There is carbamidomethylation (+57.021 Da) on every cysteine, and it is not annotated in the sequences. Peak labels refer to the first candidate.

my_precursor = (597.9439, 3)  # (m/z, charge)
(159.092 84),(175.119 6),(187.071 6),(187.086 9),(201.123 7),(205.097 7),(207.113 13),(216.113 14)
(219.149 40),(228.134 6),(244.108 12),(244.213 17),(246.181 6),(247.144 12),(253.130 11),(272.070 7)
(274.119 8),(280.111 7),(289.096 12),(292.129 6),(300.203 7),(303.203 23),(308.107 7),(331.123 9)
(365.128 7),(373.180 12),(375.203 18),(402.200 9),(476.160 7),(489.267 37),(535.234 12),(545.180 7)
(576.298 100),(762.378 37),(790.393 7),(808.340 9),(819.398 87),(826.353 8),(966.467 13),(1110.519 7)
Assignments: y2 (246.181), y3 (303.203), y5 (489.267), y6 (576.298), y7 (762.378), y8 (819.398), y9 (966.467), y11 (1110.519), b2 (247.144), b3 (375.203), b4 (535.234), b7 (826.353), y7-NH3++ (373.180), b7-H2O (808.340), a2 (219.149), int. GE (187.071), int. FG (205.097), int. GW-CO (216.113), int. VQ (228.134), int. GW (244.108), int. WS (274.119), int. CF-CO (280.111), int. QC (289.096), int. FGS (292.129), int. CF (308.107), int. SGEG (331.123), int. CFG (365.128), imm(W) (159.092)
Matches:
- FVQCFGSFGWSGEGVK (confidence 99%)
Elemental formula: C83H114N20O23S; Monoisotopic mass: 1790.8086 Da; Matched intensity: 85%; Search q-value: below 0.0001; Organism: Entamoeba histolytica; Measured neutral mass: 1790.810 Da; Order taken from the database: F1-V2, G6-S7, G12-E13, V15-K16

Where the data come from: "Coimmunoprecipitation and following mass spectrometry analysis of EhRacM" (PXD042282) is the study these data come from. Species: Entamoeba histolytica HM-1:IMSS. enzyme=trypsin. Data acquired on Orbitrap Fusion Lumos.